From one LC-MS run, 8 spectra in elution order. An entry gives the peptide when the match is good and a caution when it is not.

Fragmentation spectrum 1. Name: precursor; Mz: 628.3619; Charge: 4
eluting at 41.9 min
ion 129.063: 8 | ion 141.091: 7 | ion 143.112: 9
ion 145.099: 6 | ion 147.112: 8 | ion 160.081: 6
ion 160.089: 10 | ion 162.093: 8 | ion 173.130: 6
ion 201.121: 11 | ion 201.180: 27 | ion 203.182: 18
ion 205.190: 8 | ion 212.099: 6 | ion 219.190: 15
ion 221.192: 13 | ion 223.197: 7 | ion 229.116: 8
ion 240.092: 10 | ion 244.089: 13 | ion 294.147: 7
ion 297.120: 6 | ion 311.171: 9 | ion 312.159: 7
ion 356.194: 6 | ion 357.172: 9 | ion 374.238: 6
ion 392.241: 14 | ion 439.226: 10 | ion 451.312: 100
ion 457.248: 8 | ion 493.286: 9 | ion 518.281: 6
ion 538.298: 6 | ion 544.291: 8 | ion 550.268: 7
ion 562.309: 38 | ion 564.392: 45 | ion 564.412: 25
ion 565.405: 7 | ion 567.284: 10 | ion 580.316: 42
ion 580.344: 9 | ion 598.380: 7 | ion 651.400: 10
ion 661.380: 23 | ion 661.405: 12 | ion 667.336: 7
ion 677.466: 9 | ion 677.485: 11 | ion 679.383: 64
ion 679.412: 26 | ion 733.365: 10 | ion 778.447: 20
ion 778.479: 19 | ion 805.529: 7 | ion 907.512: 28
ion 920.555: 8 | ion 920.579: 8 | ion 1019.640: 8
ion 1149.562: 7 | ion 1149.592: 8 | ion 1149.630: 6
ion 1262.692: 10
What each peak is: 451.312 [y1]; 564.412 [y2]; 677.485 [y3]; 805.529 [y4]; 920.579 [y5]; 1019.640 [y6]; 392.241 [b1]; 493.286 [b2]; 580.316 [b3]; 679.383 [b4]; 778.447 [b5]; 907.512 [b6]; 1149.592 [b9]; 1262.692 [b10]; 562.309 [b3-H2O]; 661.380 [b4-H2O]; 201.121 [internal TV]; 229.116 [internal VE]; 244.089 [internal DQ]; 357.172 [internal VEQ]
Assignment: [iTRAQ8plex]-STSVVEQGGIQTVDQLIK[iTRAQ8plex] (0.99)
Protein's organism: Mus musculus
Order taken from the database: Q7-G9, Q11-T12

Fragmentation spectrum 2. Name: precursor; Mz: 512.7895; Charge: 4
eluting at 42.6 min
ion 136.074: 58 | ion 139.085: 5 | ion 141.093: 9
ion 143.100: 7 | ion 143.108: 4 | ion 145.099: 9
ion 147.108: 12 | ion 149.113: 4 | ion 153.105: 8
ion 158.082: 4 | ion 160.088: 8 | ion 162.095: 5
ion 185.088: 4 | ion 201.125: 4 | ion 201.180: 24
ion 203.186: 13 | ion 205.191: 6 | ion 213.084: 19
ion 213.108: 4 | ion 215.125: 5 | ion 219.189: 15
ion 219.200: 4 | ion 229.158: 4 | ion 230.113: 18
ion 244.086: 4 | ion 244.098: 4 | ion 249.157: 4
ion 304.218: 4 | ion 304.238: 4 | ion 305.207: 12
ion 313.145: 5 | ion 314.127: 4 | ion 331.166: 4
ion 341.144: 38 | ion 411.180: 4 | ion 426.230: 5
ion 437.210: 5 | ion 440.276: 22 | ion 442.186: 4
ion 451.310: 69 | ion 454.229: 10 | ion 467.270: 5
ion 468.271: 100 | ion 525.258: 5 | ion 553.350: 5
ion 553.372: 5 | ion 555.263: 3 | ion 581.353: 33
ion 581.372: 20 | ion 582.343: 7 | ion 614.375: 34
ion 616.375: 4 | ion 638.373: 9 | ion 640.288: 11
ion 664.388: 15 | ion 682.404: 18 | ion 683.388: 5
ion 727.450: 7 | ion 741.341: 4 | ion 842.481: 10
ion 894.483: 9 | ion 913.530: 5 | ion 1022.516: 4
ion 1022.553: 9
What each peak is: 451.310 [y1]; 614.375 [y2]; 727.450 [y3]; 842.481 [y4]; 913.530 [y5]; 468.271 [b1]; 581.353 [b2]; 682.404 [b3]; 894.483 [b5]; 1022.553 [b6]; 664.388 [b3-H2O]; 440.276 [a1]; 553.372 [a2]; 185.088 [internal PD-CO]; 213.084 [internal PD]; 341.144 [internal PDQ]; 442.186 [internal TPDQ]; 525.258 [internal PDQLA]; 640.288 [internal PDQLAD]; 136.074 [imm. Y]; 305.207 [whole tag]
Assignment: [iTRAQ8plex]-YITPDQLADLYK[iTRAQ8plex] (0.99)
Protein's organism: Mus musculus
Order taken from the database: P4-D5

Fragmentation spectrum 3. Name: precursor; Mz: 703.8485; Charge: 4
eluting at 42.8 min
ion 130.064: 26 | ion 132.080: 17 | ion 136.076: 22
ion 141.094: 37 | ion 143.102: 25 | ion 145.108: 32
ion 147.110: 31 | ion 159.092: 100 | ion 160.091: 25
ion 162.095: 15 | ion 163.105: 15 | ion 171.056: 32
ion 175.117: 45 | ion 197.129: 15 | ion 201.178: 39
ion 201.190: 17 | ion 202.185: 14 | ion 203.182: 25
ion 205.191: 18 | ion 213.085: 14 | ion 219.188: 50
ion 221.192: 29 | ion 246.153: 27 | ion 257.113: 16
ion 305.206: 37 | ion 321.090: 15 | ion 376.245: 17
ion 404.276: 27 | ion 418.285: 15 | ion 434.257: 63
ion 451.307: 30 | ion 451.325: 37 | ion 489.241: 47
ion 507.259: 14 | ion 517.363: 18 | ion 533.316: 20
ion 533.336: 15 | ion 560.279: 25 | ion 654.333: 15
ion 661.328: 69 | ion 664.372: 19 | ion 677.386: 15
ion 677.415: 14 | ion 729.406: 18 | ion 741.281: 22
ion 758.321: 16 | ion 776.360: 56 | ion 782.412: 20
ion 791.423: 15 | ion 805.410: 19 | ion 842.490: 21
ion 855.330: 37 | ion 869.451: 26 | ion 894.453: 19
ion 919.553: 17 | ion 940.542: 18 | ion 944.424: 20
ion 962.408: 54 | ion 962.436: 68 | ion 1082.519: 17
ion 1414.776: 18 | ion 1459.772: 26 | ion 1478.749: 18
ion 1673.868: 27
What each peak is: 175.117 [y1]; 489.241 [y4]; 560.279 [y5]; 661.328 [y6]; 776.360 [y7]; 962.436 [y8]; 434.257 [b1]; 533.316 [b2]; 894.453 [b5]; 805.410 [b11++]; 869.451 [b12++]; 944.424 [y8-H2O]; 1414.776 [b10-CH4SO]; 159.092 [imm. W]
Assignment: [iTRAQ8plex]-EVM[Oxidation]VDDRLVTMQIWDTAGQER (0.50); [iTRAQ8plex]-EVMVDDRLVTM[Oxidation]QIWDTAGQER (0.45)
The peaks do not settle the modification site.
Protein's organism: Mus musculus

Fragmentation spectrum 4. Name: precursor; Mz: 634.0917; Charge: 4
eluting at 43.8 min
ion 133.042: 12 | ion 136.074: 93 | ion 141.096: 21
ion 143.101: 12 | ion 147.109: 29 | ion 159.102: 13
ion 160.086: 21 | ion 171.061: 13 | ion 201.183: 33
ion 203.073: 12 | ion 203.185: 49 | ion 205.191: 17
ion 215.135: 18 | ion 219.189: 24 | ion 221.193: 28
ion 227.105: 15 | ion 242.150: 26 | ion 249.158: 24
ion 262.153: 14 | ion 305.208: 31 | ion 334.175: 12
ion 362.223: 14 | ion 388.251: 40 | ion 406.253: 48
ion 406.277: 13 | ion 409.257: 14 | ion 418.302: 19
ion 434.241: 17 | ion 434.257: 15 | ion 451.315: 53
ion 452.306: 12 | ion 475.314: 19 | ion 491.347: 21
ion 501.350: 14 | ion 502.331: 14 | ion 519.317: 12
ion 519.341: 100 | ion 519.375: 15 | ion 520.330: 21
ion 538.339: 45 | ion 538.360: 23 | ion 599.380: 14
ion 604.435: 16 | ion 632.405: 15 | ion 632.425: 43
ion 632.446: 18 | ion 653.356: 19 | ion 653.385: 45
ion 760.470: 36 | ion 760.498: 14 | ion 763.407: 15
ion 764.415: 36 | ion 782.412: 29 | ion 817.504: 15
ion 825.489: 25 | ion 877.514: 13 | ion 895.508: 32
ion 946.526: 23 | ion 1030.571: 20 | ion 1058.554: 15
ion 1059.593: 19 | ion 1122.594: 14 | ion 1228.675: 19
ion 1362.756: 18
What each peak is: 451.315 [y1]; 538.360 [y2]; 653.385 [y3]; 782.412 [y4]; 895.508 [y5]; 1058.554 [y6]; 1228.675 [y8]; 406.253 [b1]; 519.341 [b2]; 632.425 [b3]; 760.498 [b4]; 817.504 [b5]; 1362.756 [b11]; 520.330 [y2-H2O]; 764.415 [y4-H2O]; 491.347 [a2]; 604.435 [a3]; 242.150 [internal LQ]; 334.175 [internal GIY]; 133.042 [imm. C(cam)]; 136.074 [imm. Y]
Assignment: [iTRAQ8plex]-TLLQGSGC[Carbamidomethyl]LAGIYLEDSK[iTRAQ8plex] (0.99)
Protein's organism: Mus musculus
Order taken from the database: S6-A10

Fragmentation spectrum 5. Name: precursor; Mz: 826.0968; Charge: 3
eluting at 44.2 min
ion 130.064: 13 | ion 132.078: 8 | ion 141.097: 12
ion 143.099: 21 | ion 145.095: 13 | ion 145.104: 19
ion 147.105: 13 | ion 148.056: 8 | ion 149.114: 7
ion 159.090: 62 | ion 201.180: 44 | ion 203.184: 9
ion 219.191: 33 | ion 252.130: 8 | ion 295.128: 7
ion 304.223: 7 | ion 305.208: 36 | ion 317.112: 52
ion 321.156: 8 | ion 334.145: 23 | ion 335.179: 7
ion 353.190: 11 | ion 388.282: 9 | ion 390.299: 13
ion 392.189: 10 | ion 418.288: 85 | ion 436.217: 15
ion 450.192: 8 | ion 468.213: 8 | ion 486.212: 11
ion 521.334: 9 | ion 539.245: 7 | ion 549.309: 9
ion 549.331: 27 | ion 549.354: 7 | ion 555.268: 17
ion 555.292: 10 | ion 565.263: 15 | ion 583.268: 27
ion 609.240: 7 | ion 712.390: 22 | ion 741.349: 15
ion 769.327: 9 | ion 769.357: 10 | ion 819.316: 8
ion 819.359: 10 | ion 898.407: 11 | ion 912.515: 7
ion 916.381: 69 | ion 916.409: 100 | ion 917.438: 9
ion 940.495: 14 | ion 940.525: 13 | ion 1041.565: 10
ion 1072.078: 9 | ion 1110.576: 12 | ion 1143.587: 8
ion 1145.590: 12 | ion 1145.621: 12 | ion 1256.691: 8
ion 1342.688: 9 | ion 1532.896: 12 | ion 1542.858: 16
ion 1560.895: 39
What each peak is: 334.145 [y2]; 819.359 [y7]; 916.409 [y8]; 418.288 [b1]; 549.331 [b2]; 712.390 [b3]; 940.525 [b5]; 1041.565 [b6]; 1560.895 [b8]; 1072.078 [b14++]; 898.407 [y8-H2O]; 1110.576 [b7-H2O]; 1542.858 [b8-H2O]; 390.299 [a1]; 521.334 [a2]; 912.515 [a5]; 1532.896 [a8]; 159.090 [imm. W]
Assignment: [iTRAQ8plex]-IMYDLTSK[iTRAQ8plex]PPGTTEWE (0.99)
Protein's organism: Mus musculus
Order taken from the database: D4-L5, S7-K8, P10-E14, W15-E16

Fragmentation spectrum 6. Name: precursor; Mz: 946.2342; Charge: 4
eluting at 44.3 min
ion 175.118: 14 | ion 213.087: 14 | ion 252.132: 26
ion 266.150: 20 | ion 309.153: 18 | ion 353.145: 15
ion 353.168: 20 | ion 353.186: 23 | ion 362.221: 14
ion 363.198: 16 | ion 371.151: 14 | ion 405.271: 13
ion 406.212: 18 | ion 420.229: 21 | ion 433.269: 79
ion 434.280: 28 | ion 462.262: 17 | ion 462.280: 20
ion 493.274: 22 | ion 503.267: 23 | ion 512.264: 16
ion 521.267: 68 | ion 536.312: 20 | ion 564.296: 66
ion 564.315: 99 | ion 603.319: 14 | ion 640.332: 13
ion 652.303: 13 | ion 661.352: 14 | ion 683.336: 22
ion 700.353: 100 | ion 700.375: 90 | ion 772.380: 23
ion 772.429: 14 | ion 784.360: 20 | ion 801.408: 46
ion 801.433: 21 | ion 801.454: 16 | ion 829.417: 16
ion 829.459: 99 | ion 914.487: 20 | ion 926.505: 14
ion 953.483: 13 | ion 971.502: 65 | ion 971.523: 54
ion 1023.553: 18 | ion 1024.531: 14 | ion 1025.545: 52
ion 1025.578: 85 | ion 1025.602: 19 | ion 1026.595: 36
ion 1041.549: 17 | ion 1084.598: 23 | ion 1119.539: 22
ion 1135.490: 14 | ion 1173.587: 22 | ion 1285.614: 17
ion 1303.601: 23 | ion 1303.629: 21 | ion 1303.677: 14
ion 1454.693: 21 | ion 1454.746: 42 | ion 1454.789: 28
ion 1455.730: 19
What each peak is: 175.118 [y1]; 603.319 [y5]; 700.353 [y6]; 801.408 [y7]; 914.487 [y8]; 971.523 [y9]; 1084.598 [y10]; 1454.746 [y14]; 433.269 [b2]; 564.315 [b3]; 661.352 [b4]; 829.459 [b6]; 926.505 [b7]; 1025.578 [b8]; 683.336 [y6-NH3]; 405.271 [a2]; 536.312 [a3]; 801.454 [a6]; 252.132 [internal PPG]; 266.150 [internal PPA]; 521.267 [internal PPGTPA]
Assignment: [iTRAQ8plex]-GAMPPAPVPPGTPAPPGPATMMPDGTLGLTPPTTER (0.90)
Protein's organism: Mus musculus
Order taken from the database: G1-A2, P5-A6, P9-M22, P23-T26, P32-E35

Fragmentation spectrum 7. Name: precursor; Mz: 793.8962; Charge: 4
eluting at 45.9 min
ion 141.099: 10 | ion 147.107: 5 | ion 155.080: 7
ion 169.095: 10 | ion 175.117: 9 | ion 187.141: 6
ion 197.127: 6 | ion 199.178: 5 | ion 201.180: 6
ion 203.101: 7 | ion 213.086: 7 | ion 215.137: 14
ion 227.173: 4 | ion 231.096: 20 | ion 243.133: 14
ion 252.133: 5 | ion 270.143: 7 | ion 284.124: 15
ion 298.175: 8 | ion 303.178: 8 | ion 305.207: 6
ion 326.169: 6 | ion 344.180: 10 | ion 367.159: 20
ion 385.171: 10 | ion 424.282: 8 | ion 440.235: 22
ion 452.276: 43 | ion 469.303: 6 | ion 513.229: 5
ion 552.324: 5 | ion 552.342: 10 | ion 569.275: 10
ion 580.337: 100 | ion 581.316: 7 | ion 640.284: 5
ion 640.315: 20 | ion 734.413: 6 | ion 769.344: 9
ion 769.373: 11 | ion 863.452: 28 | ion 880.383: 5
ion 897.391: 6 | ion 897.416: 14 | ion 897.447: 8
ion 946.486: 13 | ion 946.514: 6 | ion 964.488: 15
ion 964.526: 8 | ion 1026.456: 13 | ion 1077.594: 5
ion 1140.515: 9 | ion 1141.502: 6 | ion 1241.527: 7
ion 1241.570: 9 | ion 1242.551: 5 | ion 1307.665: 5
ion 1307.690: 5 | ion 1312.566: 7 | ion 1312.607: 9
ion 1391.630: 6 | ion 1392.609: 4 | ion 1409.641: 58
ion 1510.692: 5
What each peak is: 175.117 [y1]; 303.178 [y2]; 440.235 [y3]; 569.275 [y4]; 640.315 [y5]; 769.344 [y6]; 897.416 [y7]; 1026.456 [y8]; 1140.515 [y9]; 1241.570 [y10]; 1312.607 [y11]; 1409.641 [y12]; 1510.692 [y13]; 452.276 [b1]; 580.337 [b2]; 734.413 [b4]; 863.452 [b5]; 964.488 [b6]; 1077.594 [b7]; 1307.690 [b9]; 880.383 [y7-NH3]; 1391.630 [y12-H2O]; 1392.609 [y12-NH3]; 946.486 [b6-H2O]; 424.282 [a1]; 552.342 [a2]; 155.080 [internal PG]; 169.095 [internal PA]; 197.127 [internal TL-H2O]; 203.101 [internal ET-CO]; 213.086 [internal ET-H2O]; 215.137 [internal TL]; 227.173 [internal IL]; 231.096 [internal ET]; 243.133 [internal EI]; 252.133 [internal TPA-H2O]; 270.143 [internal TPA]; 284.124 [internal PGE]; 326.169 [internal ETL-H2O]; 344.180 [internal ETL]; 385.171 [internal PGET]; 513.229 [internal PATNE]
Assignment: [iTRAQ8plex]-FQPGETLTEILETPATNEQEAEHQR (0.99)
Protein's organism: Mus musculus
Order taken from the database: P3-G4, T8-E9, I10-E12

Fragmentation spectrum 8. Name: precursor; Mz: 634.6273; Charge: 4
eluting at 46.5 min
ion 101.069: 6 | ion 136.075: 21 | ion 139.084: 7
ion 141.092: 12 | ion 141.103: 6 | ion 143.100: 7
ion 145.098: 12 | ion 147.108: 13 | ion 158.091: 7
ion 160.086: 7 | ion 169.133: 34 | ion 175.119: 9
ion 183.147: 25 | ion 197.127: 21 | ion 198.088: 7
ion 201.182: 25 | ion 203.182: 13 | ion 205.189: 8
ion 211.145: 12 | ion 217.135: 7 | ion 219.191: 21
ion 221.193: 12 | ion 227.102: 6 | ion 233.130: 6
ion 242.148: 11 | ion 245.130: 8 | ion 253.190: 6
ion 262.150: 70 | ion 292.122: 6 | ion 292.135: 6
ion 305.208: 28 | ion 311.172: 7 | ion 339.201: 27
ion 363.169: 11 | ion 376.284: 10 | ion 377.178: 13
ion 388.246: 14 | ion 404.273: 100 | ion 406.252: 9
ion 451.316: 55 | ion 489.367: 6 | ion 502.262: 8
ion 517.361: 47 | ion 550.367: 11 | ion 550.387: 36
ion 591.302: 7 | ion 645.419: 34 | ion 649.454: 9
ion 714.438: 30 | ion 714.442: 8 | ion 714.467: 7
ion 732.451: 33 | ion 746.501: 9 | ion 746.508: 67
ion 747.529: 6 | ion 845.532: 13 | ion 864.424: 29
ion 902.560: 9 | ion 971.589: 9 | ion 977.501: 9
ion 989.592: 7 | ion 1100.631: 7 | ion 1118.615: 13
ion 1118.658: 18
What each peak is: 451.316 [y1]; 550.387 [y2]; 649.454 [y3]; 746.508 [y4]; 404.273 [b1]; 517.361 [b2]; 645.419 [b3]; 732.451 [b4]; 845.532 [b5]; 902.560 [b6]; 989.592 [b7]; 1118.615 [b8]; 714.442 [b4-H2O]; 971.589 [b7-H2O]; 1100.631 [b8-H2O]; 376.284 [a1]; 489.367 [a2]; 169.133 [internal VP-CO]; 197.127 [internal VP]; 227.102 [internal EP]; 242.148 [internal LQ]; 339.201 [internal PIQ]; 502.262 [internal PIQY]; 101.069 [imm. Q]; 136.075 [imm. Y]; 305.208 [whole tag]
Assignment: [iTRAQ8plex]-VLQSLGSEPIQYAVPVVK[iTRAQ8plex] (0.99)
Protein's organism: Mus musculus
Order taken from the database: P9-V14

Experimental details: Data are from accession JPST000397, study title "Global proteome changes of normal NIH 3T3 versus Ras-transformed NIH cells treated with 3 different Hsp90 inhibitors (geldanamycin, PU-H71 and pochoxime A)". The sample under study is from Mus musculus. Sample details: material: cultured fibroblast cells; time: 24 h treatment; medium: DMEM with 10% fetal bovine serum; mixed in run: normal NIH-3T3 and Ras-transformed NIH-3T3 cells treated with vehicle (DMSO), geldanamycin, PU-H71 or pochoxime A. Protease used: trypsin. Recorded on TripleTOF 5600.